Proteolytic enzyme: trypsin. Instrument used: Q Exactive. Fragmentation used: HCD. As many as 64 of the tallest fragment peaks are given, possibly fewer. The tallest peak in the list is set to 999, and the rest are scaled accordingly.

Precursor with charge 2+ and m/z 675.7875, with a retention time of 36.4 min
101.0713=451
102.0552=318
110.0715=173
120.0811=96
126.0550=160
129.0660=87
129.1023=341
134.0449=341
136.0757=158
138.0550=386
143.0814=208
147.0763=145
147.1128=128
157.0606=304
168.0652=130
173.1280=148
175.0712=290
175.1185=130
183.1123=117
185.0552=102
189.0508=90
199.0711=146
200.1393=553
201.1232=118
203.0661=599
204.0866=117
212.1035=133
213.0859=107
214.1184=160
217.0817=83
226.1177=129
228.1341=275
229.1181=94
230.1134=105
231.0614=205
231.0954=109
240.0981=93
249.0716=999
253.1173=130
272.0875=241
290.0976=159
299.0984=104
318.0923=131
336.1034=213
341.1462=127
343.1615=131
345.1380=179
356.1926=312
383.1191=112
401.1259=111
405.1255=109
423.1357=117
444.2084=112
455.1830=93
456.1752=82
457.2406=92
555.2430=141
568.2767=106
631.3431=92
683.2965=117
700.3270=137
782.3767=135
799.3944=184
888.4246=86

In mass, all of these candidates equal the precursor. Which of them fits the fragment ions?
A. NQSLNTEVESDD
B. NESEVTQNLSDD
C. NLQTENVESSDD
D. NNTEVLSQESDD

C fits best.

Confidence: 99%
Fragment annotation:
- 134.0449: y1
- 249.0716: y2
- 336.1034: y3
- 423.1357: y4
- 228.1341: b2
- 356.1926: b3
- 457.2406: b4
- 700.3270: b6
- 799.3944: b7
- 231.0614: y2-18
- 318.0923: y3-18
- 405.1255: y4-18
- 568.2767: b5-18
- 683.2965: b6-17
- 200.1393: a2
- 272.0875: internal SSD-18
- 290.0976: internal SSD
- 343.1615: internal ENV
- 345.1380: internal TEN
- 444.2084: internal TENV
- 101.0713: Q immonium
- 102.0552: E immonium